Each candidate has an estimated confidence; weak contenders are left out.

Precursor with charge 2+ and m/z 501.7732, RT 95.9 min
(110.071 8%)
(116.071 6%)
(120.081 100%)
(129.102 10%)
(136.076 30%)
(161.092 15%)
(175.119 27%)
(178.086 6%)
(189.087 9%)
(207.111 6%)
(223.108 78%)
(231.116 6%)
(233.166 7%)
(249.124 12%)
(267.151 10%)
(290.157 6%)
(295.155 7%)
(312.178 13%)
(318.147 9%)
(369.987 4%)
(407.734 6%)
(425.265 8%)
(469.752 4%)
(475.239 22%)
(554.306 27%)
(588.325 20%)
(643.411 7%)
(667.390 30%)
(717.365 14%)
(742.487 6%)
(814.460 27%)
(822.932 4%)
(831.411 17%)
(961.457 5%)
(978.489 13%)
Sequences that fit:
1. TSFLELHR, probability 99%
PTMs: none; Molecular formula: C45H71N13O13; Theoretical neutral mass: 1001.5294 Da; Cleavages seen: 6 of 7; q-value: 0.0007; Protein: Cytochrome b-245 chaperone 1 (Cybc1, Q3TYS2); Residues: 158-165; Species: Mus musculus
Annotation: immonium H at 110.071; immonium F at 120.081; a2 at 161.092; y1 at 175.119; b2 at 189.087; y2-17 at 295.155; y2 at 312.178; b3-18 at 318.147; y6^2 at 407.734; y3 at 425.265; y4 at 554.306; y5 at 667.390; y6 at 814.460

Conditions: The sample is from Mus musculus. Protein digestion was performed with trypsin. Precursors were fragmented using HCD; instrument: Orbitrap Exploris 480.